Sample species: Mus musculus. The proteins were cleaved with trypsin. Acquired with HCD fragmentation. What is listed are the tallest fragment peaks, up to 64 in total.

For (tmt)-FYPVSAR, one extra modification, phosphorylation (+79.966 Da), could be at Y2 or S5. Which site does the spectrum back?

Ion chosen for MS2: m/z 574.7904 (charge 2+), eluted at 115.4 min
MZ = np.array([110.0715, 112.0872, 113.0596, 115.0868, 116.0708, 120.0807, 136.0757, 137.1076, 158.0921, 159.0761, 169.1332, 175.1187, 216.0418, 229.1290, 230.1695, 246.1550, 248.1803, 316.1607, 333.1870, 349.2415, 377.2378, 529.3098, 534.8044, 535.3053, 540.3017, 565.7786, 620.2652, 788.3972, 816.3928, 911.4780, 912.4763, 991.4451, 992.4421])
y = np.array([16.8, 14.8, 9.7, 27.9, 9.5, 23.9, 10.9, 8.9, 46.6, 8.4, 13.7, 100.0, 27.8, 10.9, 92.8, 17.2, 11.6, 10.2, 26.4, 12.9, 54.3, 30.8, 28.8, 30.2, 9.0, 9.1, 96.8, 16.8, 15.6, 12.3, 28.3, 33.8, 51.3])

Modified at Y2: (tmt)-FY(ph)PVSAR. y_3 at 333.1870, y_5 at 529.3098 and b_2 at 620.2652 can be matched with the modification on Y2, but not with it on S5.

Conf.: confident, 99%
Annotated peaks: 175.1187 y_1 | 620.2652 b_2 | 230.1695 cleaved tag | 377.2378 b_1 | 158.0921 y_1-NH3 | 529.3098 y_5 | 216.0418 immonium Y(ph) | 333.1870 y_3 | 120.0807 immonium F | 246.1550 y_2 | 788.3972 a_4 | 816.3928 b_4 | 112.0872 immonium R-NH3 | 349.2415 a_1 | 229.1290 y_2-NH3 | 136.0757 immonium Y | 316.1607 y_3-NH3 | 565.7786 parent-H2O++ | 159.0761 internal-SA